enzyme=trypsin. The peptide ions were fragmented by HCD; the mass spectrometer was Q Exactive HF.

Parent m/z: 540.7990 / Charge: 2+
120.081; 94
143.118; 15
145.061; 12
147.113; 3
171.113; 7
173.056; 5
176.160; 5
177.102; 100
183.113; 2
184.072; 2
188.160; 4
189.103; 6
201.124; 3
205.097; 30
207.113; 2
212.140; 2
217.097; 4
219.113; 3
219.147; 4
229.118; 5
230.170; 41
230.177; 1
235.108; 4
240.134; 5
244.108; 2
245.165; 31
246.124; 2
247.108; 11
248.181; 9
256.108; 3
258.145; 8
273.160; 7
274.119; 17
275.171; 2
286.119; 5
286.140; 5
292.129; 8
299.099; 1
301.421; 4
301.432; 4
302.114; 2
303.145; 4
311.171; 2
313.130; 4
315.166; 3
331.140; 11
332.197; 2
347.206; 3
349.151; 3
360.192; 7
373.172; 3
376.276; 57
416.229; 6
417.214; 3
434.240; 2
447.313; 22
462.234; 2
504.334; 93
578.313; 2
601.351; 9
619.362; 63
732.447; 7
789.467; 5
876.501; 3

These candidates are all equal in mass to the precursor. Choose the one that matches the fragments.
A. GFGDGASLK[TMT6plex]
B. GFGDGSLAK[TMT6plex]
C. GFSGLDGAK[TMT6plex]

Which one? C, GFSGLDGAK[TMT6plex]. Count the b and y ions that match: 3 for A, 4 for B and 11 for C.

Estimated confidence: 99%
Peaks accounted for:
y1	376.276
y2	447.313
y3	504.334
y4	619.362
y5	732.447
y6	789.467
y7	876.501
b2	205.097
b3	292.129
b4	349.151
b5	462.234
y4-H2O	601.351
b3-H2O	274.119
b4-H2O	331.140
a2	177.102
a5	434.240
internal GL-CO	143.118
internal SG	145.061
internal GL	171.113
internal DG	173.056
internal LD-CO	201.124
internal FS-CO	207.113
internal FS-H2O	217.097
internal LD	229.118
internal FS	235.108
internal SGL-H2O	240.134
internal SGL	258.145
internal GLD	286.140
internal SGLD	373.172
Imm-F	120.081
whole tag	230.170